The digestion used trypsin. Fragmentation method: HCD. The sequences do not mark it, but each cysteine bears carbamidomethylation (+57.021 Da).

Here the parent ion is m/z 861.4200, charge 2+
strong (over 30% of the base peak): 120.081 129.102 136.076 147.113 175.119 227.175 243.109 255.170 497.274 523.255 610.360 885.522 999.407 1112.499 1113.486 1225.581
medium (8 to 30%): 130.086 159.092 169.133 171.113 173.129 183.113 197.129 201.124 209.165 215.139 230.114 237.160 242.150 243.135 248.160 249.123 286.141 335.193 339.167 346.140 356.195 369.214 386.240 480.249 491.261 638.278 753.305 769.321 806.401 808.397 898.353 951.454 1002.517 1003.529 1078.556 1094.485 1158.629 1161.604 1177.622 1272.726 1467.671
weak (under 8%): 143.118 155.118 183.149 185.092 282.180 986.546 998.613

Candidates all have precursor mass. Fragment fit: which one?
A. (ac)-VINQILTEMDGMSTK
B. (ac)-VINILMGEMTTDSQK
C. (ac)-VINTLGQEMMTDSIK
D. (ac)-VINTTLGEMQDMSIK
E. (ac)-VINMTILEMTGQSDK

Candidate A. Matches (b and y ions) = 15 for A, 4 for B, 4 for C, 4 for D and 4 for E.

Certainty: 0.99
Assigned peaks:
1112.499: y10+
227.175: a2+
999.407: y9+
497.274: b4+
255.170: b2+
523.255: y5+
147.113: y1+
243.109: internal NQ
1225.581: y11+
129.102: y1-H2O+
610.360: b5+
769.321: y7+
1467.671: y13+
237.160: b2-H2O+
335.193: y3+
369.214: b3+
898.353: y8+
356.195: internal INQ
197.129: internal LT-H2O
248.160: y2+
638.278: y6+
130.086: y1-NH3+
242.150: internal QI
215.139: internal LT
1094.485: y10-H2O+
480.249: b4-NH3+